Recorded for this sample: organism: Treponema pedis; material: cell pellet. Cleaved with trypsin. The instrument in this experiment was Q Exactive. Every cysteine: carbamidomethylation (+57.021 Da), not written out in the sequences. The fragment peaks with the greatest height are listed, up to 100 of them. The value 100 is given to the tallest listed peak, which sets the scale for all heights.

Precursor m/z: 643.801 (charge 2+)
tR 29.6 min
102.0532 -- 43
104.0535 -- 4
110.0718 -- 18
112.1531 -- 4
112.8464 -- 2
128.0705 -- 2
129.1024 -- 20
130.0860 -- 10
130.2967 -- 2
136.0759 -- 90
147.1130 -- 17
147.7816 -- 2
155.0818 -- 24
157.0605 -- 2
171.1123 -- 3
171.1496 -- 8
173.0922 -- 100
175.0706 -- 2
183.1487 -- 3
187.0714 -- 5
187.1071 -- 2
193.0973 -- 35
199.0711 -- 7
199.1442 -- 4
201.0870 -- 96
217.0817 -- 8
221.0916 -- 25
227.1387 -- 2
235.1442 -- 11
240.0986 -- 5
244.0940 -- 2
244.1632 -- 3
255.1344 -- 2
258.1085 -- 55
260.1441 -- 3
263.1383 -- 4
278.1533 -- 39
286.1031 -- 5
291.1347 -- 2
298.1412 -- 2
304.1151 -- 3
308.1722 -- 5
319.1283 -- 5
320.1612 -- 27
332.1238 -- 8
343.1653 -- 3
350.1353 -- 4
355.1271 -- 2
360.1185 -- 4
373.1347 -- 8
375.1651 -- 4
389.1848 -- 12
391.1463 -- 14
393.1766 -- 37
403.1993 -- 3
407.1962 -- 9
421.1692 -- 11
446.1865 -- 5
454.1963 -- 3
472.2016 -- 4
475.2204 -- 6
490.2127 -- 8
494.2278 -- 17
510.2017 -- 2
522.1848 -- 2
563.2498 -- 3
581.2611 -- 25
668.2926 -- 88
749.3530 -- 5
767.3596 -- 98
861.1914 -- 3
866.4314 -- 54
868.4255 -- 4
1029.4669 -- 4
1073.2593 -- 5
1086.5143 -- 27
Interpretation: AEGYVVSSSEMK
Confidence: very strong
Modified residues: none
Calculated monoisotopic mass: 1285.5860 Da
Bond coverage: 10 of 11
Source protein: Lipoprotein (TPE_1058, S6A8B8)
Residues: 264-275
Precursor neutral mass: 1285.587 Da
Ions assigned: y1 at 147.11, y2 at 278.15, y3 at 407.20, y4 at 494.23, y5 at 581.26, y6 at 668.29, y7 at 767.36, y8 at 866.43, y10 at 1086.51, b2 at 201.09, b3 at 258.11, b4 at 421.17, y1-H2O at 129.10, y1-NH3 at 130.09, y2-H2O at 260.14, y3-H2O at 389.18, y5-H2O at 563.25, y7-H2O at 749.35, b3-H2O at 240.10, a2 at 173.09, a4 at 393.18, int(SS-H2O) at 157.06, int(VV-CO) at 171.15, int(SS) at 175.07, int(EG) at 187.07, int(VS) at 187.11, int(GY-CO) at 193.10, int(SE-H2O) at 199.07, int(VV) at 199.14, int(SE) at 217.08, int(GY) at 221.09, int(YV-CO) at 235.14, int(YV) at 263.14, int(SSE-H2O) at 286.10, int(SSE) at 304.12, int(GYV) at 320.16, int(EGY-H2O) at 332.12, int(EGY) at 350.14, int(SSSE) at 391.15, immonium M at 104.05, immonium Y at 136.08